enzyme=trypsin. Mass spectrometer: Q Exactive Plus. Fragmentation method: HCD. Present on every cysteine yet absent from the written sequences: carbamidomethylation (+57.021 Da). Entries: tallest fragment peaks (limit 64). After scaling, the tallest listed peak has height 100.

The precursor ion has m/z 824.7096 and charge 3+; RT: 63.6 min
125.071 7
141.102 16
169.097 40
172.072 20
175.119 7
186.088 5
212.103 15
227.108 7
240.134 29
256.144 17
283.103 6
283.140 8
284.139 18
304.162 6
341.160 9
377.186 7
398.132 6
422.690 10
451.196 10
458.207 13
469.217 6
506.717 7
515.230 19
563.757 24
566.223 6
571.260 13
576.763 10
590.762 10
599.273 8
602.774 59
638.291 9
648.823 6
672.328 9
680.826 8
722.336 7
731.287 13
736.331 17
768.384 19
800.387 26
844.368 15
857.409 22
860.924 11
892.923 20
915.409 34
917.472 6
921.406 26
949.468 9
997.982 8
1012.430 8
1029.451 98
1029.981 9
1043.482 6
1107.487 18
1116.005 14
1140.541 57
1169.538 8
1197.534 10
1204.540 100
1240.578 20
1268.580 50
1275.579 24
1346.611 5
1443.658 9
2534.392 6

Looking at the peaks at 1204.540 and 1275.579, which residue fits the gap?
The gap is 71.039, which matches alanine (A), residue mass 71.037.

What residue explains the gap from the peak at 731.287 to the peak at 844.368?
A difference of 113.081 is observed; it matches leucine or isoleucine (L/I), residue mass 113.084.

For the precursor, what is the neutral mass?
(m/z − 1.00728) × 3 = 2471.107 Da.

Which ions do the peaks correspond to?
141.102 -> int(PA-CO); 169.097 -> int(PA); 172.072 -> int(GN); 175.119 -> y(1); 186.088 -> int(NA); 212.103 -> int(NP); 240.134 -> int(PAA); 256.144 -> int(PW-CO); 283.140 -> int(ANP); 284.139 -> int(PW); 304.162 -> y(2); 341.160 -> int(PWG); 422.690 -> b(8)++; 451.196 -> y(3); 458.207 -> b(9)++; 469.217 -> int(PWGQ); 506.717 -> b(10)-NH3++; 515.230 -> b(10)++; 563.757 -> b(11)++; 566.223 -> y(4); 571.260 -> b(6); 590.762 -> b(12)-NH3++; 599.273 -> b(12)++; 602.774 -> y(10)++; 638.291 -> y(11)++; 672.328 -> y(6)-CH4SO; 722.336 -> y(13)++; 731.287 -> b(7); 736.331 -> y(6); 800.387 -> y(7)-CH4SO; 844.368 -> b(8); 857.409 -> y(8)-CH4SO; 915.409 -> b(9); 921.406 -> y(8); 1012.430 -> b(10)-NH3; 1029.451 -> b(10); 1043.482 -> y(9)-CH4SO; 1107.487 -> y(9); 1140.541 -> y(10)-CH4SO; 1197.534 -> b(12); 1204.540 -> y(10); 1240.578 -> a(13); 1268.580 -> b(13); 1275.579 -> y(11); 1346.611 -> y(12); 1443.658 -> y(13)

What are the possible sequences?
RGNAGDCLANPAAPWGQGIDM[Oxidation]ER
Match confidence: 0.99

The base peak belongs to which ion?
The peak at m/z 1204.540 is y(10): the last 10 residues (PWGQGIDMER), charge 1+.

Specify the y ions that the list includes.
y1, y2, y3, y4, y6, y8, y9, y10, y11, y12 and y13.